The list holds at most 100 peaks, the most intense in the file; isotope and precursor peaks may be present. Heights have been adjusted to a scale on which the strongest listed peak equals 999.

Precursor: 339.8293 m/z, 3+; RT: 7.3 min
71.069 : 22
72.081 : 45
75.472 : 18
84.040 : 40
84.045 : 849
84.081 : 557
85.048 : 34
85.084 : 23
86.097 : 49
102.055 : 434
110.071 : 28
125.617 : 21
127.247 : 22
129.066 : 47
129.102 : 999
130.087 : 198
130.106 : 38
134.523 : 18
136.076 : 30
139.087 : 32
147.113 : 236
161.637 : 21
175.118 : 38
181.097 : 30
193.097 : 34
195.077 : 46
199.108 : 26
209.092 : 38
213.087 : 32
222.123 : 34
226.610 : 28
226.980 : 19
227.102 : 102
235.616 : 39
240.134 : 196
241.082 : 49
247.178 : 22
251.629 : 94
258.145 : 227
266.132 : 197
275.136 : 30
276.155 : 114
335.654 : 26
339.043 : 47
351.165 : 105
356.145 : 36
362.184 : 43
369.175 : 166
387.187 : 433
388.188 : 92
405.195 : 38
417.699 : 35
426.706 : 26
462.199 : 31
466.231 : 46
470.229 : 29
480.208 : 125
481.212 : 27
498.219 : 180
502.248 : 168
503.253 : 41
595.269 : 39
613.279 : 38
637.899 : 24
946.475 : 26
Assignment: EEKEPEEK (prob. 0.99)
Precursor mass error: -0.1 ppm
Share of listed intensity explained: 73%
Backbone bonds with an ion: 5 of 7
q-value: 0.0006
Protein match: NAD-dependent epimerase/dehydratase domain-containing protein (MEDL_32712, A0A8S3SEA7)
Species: Mytilus edulis
Measured neutral mass: 1016.466 Da
Peaks accounted for:
129.102 → y(1)-18
84.045 → E-18 immonium
84.081 → K-17 immonium
102.055 → a(1)
387.187 → b(3)
147.113 → y(1)
258.145 → y(2)-18
130.087 → y(1)-17
498.219 → b(4)-18
502.248 → y(4)
369.175 → b(3)-18
276.155 → y(2)
251.629 → y(4)^2
388.188 → b(3) M+1
241.082 → b(2)-18
503.253 → y(4) M+1
595.269 → b(5)-18
405.195 → y(3)
130.106 → y(1)-18 M+1
613.279 → b(5)
356.145 → int. EPE
85.048 → E-18 immonium M+1
85.084 → K-17 immonium M+1

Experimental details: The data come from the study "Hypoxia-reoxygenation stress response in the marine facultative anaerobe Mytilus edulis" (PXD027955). The sample was taken from Mytilus edulis. Experimental condition: material: digestive gland mitochondria; extract: phosphoprotein enrichment; treatment: normoxic control. Protease used: trypsin. MS/MS acquired on Q Exactive.